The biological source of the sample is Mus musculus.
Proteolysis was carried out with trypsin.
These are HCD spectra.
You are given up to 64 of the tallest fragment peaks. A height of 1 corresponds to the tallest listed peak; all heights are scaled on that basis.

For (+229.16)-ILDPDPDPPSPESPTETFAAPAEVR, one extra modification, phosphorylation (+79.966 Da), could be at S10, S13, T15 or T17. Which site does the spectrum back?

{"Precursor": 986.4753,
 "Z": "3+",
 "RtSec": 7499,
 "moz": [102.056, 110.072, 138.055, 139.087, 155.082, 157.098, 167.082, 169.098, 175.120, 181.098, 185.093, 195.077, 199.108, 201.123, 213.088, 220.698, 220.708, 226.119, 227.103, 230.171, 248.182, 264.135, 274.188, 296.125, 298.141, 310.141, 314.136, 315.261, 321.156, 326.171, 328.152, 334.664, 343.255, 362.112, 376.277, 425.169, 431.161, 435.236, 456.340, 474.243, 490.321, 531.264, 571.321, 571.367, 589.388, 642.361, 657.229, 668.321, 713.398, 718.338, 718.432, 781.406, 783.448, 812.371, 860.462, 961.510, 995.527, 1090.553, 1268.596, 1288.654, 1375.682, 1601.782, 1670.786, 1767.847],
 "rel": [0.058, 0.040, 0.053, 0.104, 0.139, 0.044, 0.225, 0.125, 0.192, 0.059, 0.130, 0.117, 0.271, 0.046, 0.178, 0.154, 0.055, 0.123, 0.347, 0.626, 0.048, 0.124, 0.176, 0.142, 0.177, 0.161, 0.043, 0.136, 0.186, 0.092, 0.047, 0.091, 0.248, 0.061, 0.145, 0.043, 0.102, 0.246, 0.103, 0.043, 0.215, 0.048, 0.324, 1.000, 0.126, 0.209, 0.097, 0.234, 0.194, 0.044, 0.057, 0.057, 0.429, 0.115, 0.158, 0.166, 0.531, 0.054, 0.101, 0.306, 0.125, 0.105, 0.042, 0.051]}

site: S10 | peptide: (+229.16)-ILDPDPDPPS(+79.97)PESPTETFAAPAEVR. Checked against y13 at 1375.682 and y15 at 1601.782: S10 fits, no fit for S13. The site that agrees with y12 at 1288.654, y13 at 1375.682 and y15 at 1601.782 is S10 and not T15. There is a fit between y9 at 961.510, y12 at 1288.654 and y13 at 1375.682 and S10, and none between y9 at 961.510, y12 at 1288.654 and y13 at 1375.682 and T17.

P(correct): 0.98
Marked peaks:
y1	175.12
y2	274.19
y5	571.32
y6	642.36
y7	713.40
y8	860.46
y9	961.51
y10	1090.55
y12	1288.65
y13	1375.68
y15	1601.78
b1	343.26
b2	456.34
b3	571.37
b5	783.45
b7	995.53
y17-H3PO4	1767.85
a1	315.26
internal SP-CO	157.10
internal SP-H2O	167.08
internal AP	169.10
internal PT-H2O	181.10
internal SP	185.09
internal PT	199.11
internal DP	213.09
internal PE	227.10
internal PES-H2O	296.13
internal PAE	298.14
internal PDP	310.14
internal PES	314.14
internal LDP	326.17
internal PTE	328.15
internal PPS(+79.97)	362.11
internal DPDP	425.17
imm(E)	102.06
tag ion	230.17